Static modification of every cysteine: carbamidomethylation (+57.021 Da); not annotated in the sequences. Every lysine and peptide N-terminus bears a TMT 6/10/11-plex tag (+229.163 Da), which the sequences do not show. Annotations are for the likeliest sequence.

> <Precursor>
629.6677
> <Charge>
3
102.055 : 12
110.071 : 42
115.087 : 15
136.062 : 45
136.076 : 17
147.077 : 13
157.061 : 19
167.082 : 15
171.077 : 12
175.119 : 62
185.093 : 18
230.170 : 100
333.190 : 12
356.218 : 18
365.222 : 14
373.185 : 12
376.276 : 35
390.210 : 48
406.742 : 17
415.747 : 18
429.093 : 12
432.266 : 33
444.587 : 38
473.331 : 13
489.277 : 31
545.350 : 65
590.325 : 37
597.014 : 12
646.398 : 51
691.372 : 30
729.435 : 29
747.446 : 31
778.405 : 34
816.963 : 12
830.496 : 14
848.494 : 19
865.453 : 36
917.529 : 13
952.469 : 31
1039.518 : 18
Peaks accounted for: 175.12: y1, 230.17: cleaved tag, 333.19: y3, 373.19: y4-NH3, 390.21: y4, 432.27: b2, 489.28: y5, 545.35: b3, 590.33: y6, 646.40: b4, 691.37: y7, 729.44: b5-H2O, 747.45: b5, 778.41: y8, 848.49: b6, 952.47: y10
Ranking:
- TTITTTSSSSTTVGSAR [very strong, 99%]
Chemical formula: C73[13C]4H136N21[15N]O32; Calculated monoisotopic mass: 1885.9796 Da; Matched intensity: 57%; Bonds covered: 13 of 16; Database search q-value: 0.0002; Source protein: Myeloid-associated differentiation marker (Myadm, Q6VBQ5); Location: 8-24; Protein's organism: Rattus norvegicus; Order not fixed by the main ion series: T1-T2, S15-A16

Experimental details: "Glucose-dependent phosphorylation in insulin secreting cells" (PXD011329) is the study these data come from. The material is from Rattus norvegicus. For digestion, trypsin was used. The instrument used was LTQ Orbitrap Elite.